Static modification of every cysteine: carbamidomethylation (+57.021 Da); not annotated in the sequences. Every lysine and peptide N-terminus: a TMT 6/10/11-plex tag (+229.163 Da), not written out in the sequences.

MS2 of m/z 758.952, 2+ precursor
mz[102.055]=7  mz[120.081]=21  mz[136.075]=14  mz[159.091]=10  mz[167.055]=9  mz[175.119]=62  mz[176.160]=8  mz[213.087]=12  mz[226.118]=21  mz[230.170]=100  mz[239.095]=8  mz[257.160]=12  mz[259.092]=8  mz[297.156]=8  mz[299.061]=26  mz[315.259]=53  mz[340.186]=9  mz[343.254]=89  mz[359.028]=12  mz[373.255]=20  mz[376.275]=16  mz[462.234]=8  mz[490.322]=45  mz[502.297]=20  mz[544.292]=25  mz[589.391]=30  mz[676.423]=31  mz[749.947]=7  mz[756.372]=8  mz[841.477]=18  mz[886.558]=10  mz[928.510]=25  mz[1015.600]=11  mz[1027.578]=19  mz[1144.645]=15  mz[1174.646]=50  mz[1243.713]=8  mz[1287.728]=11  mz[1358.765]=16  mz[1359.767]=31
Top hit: IFVSPIEEVVR (0.99)
Modified residues: only the fixed ones
Monoisotopic mass: 1515.8864 Da
Backbone bonds with an ion: 9 of 10
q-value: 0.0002
Species: Oceanidesulfovibrio marinus
Stretches of unproven order: P5-I6
Ion assignments:
mz,ion
175.12,y1
373.26,y3
502.30,y4
841.48,y7
928.51,y8
1027.58,y9
1174.65,y10
343.25,b1
490.32,b2
589.39,b3
676.42,b4
886.56,b6
1015.60,b7
1144.65,b8
1243.71,b9
257.16,y2-NH3
315.26,a1
749.95,precursor-H2O^2
259.09,EE internal
340.19,PIE internal
102.06,Imm-E
120.08,Imm-F
230.17,whole tag

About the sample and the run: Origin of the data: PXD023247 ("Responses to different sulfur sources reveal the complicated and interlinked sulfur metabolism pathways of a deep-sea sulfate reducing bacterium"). The sample material stems from Oceanidesulfovibrio marinus. Recorded for this sample: run type: fraction series; strain: CS1; material: cells. The proteins underwent trypsin digestion. Mass spectrometer: Q Exactive Plus. Fragmentation method: HCD.